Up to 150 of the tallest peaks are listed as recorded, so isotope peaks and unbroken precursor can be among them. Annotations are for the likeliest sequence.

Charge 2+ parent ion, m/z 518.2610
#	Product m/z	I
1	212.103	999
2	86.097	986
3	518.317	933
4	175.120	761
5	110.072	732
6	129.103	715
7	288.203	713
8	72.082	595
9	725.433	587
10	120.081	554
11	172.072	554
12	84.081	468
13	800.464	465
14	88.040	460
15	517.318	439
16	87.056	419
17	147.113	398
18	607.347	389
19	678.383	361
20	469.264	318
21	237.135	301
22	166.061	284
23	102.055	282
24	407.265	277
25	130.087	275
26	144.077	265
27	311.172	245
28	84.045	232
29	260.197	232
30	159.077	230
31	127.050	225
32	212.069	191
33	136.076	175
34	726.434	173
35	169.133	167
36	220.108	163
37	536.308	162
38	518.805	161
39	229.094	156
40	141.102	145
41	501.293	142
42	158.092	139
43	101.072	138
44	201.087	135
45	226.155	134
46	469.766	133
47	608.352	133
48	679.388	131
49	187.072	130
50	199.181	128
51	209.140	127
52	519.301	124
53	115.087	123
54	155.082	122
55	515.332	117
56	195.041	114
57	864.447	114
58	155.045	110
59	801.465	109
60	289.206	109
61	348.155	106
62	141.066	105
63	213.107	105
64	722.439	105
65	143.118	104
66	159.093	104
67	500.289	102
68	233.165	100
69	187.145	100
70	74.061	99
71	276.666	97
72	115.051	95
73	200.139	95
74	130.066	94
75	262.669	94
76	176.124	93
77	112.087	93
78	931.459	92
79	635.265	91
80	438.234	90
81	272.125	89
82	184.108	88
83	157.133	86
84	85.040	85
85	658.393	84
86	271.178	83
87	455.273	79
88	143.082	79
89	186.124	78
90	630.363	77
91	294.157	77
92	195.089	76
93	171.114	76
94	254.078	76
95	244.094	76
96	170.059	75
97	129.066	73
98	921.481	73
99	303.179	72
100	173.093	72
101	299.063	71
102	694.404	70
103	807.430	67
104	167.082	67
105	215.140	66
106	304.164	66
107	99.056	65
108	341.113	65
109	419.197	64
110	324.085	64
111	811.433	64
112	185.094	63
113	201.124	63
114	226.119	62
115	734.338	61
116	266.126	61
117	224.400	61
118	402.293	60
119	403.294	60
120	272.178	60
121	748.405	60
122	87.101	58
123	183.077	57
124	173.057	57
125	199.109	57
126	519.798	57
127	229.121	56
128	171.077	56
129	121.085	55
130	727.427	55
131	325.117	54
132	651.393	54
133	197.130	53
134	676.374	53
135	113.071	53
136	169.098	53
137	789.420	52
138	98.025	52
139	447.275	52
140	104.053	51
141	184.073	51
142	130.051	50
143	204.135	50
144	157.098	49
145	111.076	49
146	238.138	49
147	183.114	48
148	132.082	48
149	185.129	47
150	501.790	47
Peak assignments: 147.113 (y1 +K); 260.197 (y2 +L); 407.265 (y3 +F); 536.308 (y4 +E); 607.347 (y5 +A); 678.383 (y6 +A); 807.430 (y7 +E); 864.447 (y8 +G); 172.072 (b2 +NG); 229.094 (b3 +G); 129.103 (y1-18); 130.087 (y1-17); 789.420 (y7-18); 155.045 (b2-17); 212.069 (b3-17); 341.113 (b4-17); 87.056 (a1); 144.077 (a2); 244.094 (internal GGE); 272.125 (internal EAA); 348.155 (internal AEF); 84.045 (immonium E-18); 84.081 (immonium K-17); 86.097 (immonium L/I); 102.055 (immonium E); 120.081 (immonium F); 87.101 (immonium L/I+i); 121.085 (immonium F+i); 608.352 (y5+i); 679.388 (y6+i)
Interpretation: NGGEAAEFLK, probability 99%
Elemental formula: C45H70N12O16; Monoisotopic mass: 1034.5033 Da; Explained intensity: 32%; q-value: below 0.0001; Residues the ladder does not order: N1-G2

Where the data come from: Species: Streptomyces peucetius subsp. caesius. Digestion: trypsin. Instrument: Q Exactive HF; fragmentation: HCD.